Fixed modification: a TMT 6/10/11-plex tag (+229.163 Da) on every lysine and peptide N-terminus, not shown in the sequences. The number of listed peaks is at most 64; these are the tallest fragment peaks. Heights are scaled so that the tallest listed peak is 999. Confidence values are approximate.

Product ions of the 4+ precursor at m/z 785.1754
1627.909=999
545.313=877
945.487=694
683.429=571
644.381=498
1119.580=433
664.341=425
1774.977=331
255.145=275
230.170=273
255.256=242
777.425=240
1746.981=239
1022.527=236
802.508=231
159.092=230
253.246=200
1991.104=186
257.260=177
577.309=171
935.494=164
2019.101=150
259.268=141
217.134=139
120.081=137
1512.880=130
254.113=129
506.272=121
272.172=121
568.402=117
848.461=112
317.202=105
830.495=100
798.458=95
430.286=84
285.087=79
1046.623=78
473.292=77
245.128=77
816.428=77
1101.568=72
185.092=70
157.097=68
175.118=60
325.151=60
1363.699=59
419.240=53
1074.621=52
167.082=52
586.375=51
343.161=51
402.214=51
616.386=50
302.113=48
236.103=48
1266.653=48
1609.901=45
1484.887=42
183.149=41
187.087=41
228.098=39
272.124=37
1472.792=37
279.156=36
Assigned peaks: y(1) 175.118 | y(2) 272.172 | y(3) 419.240 | y(4) 506.272 | y(5) 577.309 | y(6) 664.341 | y(7) 777.425 | y(8) 848.461 | y(9) 935.494 | y(10) 1022.527 | y(11) 1119.580 | y(12) 1266.653 | y(13) 1363.699 | b(1) 317.202 | b(2) 430.286 | b(3) 545.313 | b(4) 644.381 | b(6) 945.487 | b(9) 1512.880 | b(10) 1627.909 | b(11) 1774.977 | b(13) 2019.101 | y(2)-NH3 255.145 | y(3)-NH3 402.214 | y(4)-NH3++ 245.128 | y(11)-H2O 1101.568 | b(10)-H2O 1609.901 | a(4) 616.386 | a(9) 1484.887 | a(11) 1746.981 | a(13) 1991.104 | internal-PS-CO 157.097 | internal-PS-H2O 167.082 | internal-PS 185.092 | internal-PSS-H2O 254.113 | internal-PSS 272.124 | internal-WD 302.113 | internal-PSSA 343.161 | internal-KD 473.292 | internal-PLK 568.402 | internal-LKD 586.375 | internal-DPLK 683.429 | internal-PLKDF 830.495 | imm(F) 120.081 | imm(W) 159.092 | tag ion 230.170
Possible sequences:
#1 SLDVWDPLKDFPFPSSALSASFPR: near certain
Calculated mass: 3136.6639 Da; Precursor mass error: +2.7 ppm; Intensity explained: 83%; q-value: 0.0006; Source protein: Heat shock protein (KIW84_072960, Q8H1A6); Protein's organism: Pisum sativum; Observed mass: 3136.672 Da; Specificity: one end was not made by the enzyme; Residues whose order the peaks leave open: W5-D6, P7-K9

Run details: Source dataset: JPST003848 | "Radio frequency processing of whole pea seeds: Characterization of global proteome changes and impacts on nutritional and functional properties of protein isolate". Sample species: Lathyrus oleraceus subsp. oleraceus. The sample: material: seed protein isolate. Cleaved with trypsin. Source instrument: Q Exactive.